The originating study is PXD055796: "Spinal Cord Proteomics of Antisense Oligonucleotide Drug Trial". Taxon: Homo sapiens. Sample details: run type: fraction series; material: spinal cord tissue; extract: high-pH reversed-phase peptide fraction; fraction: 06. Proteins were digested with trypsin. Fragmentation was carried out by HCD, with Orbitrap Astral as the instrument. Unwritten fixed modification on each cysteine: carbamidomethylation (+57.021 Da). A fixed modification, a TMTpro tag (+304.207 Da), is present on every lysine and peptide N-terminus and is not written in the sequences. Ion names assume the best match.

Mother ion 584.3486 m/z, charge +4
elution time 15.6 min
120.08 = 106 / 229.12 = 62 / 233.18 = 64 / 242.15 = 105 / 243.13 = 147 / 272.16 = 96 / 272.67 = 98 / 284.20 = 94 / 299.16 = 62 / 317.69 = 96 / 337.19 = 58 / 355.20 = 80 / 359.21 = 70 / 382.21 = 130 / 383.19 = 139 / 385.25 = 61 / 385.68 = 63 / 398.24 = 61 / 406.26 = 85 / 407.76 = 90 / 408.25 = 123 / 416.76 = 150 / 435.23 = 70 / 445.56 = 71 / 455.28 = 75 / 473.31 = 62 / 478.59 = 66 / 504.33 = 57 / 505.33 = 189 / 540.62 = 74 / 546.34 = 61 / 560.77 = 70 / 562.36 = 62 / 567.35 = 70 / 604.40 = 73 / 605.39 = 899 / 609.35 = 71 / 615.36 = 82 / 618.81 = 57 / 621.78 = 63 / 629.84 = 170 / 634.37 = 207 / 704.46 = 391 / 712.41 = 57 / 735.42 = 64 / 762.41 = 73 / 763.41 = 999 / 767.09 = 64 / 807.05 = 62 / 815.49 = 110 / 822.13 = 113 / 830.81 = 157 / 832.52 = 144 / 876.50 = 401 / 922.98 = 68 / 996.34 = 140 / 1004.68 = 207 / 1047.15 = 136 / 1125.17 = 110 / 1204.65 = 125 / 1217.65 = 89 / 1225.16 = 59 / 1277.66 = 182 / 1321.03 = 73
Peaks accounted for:
y3 +AT[-18.0106]K	605.39
y4 +V	704.46
y5 +Q	832.52
y5²⁺	416.76
y6²⁺ +I	473.31
b1 +T	406.26
b2 +V	505.33
b3 +E	634.37
b4 +E	763.41
b5 +L	876.50
y5-NH3	815.49
y5-H2O²⁺	407.76
y5-NH3²⁺	408.25
a4	735.42
int VE	229.12
int IQ	242.15
int EL	243.13
int TGL	272.16
int GLI	284.20
Best candidate: TVEELLETGLIQVAT[-18.0106]K
Est. probability: 90%
Formula: C93[13C]14H182N20[15N]4O32; Monoisotopic mass: 2333.3703 Da; Share of listed intensity explained: 53%; Bonds covered: 9 of 15; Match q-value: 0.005; Protein: Kinectin (KTN1, Q86UP2); Location: 746-761; Neutral mass: 2333.365 Da; Order not shown by the fragments: L6-L10, A14-K16